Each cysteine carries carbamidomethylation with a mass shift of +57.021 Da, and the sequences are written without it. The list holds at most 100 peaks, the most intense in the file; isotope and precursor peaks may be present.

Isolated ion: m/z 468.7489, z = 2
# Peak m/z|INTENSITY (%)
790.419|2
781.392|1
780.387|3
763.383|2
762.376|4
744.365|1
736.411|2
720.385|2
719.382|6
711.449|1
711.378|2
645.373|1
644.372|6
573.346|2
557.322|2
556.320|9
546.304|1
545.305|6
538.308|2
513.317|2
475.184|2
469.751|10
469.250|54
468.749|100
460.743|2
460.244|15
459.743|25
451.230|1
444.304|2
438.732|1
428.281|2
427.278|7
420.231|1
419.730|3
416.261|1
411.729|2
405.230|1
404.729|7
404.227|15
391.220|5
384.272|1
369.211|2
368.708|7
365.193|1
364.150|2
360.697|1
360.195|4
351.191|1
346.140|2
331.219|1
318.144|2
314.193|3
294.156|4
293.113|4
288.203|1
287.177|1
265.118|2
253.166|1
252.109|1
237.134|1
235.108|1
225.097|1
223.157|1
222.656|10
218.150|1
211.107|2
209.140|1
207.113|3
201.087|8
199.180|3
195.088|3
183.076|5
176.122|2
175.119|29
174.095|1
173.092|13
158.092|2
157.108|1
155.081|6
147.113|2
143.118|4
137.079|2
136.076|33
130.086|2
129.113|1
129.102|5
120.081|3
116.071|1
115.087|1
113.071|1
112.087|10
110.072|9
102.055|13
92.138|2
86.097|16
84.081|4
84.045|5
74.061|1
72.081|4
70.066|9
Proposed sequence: EAYEIRR, 99%
Modified residues: none
Elemental formula: C40H65N13O13
Monoisotopic mass: 935.4825 Da
Precursor mass error: +0.8 ppm
Intensity explained: 78%
Bonds covered: 6 of 6
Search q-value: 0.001
Measured neutral mass: 935.483 Da
Residues whose order the peaks leave open: none
Labelled peaks: y1 (175.119), y2 (331.219), y3 (444.304), y4 (573.346), y4^2 (287.177), y5 (736.411), y5^2 (368.708), y6^2 (404.227), b2 (201.087), b3 (364.150), b6 (762.376), y1-18 (157.108), y1-17 (158.092), y2-17 (314.193), y3-17 (427.278), y4-17 (556.320), y5-17 (719.382), y5-17^2 (360.195), y6-17 (790.419), b2-18 (183.076), b3-18 (346.140), b4-18 (475.184), b6-18 (744.365), a1 (102.055), a2 (173.092), prec-18^2 (459.743), prec^2 (468.749), AY-28 internal (207.113), AY internal (235.108), YE-28 internal (265.118), YE internal (293.113), immonium E-18 (84.045), immonium L/I (86.097), immonium R-17 (112.087), immonium R (129.113), immonium Y (136.076), immonium Y M+1 (137.079), a2 M+1 (174.095), y1 M+1 (176.122), y5-17^2 M+1 (360.697), y5^2 M+1 (369.211), y6^2 M+1 (404.729), y6^2 M+2 (405.230), y3-17 M+1 (428.281), prec-18^2 M+1 (460.244), prec-18^2 M+2 (460.743), prec^2 M+1 (469.250), prec^2 M+2 (469.751), y4-17 M+1 (557.322), y5-17 M+1 (720.385), b6 M+1 (763.383)

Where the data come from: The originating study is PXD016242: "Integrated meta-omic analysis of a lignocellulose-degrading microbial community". Experimental condition: organism: SEM1b microbial consortium (Ruminiclostridium thermocellum, Coprothermobacter proteolyticus, Methanothermobacter thermautotrophicus and others); material: cells from culture; medium: spruce cellulose medium; time: 23 h. Peptides were produced with trypsin as the protease. The mass spectrometer used was Q Exactive, with HCD as the fragmentation method.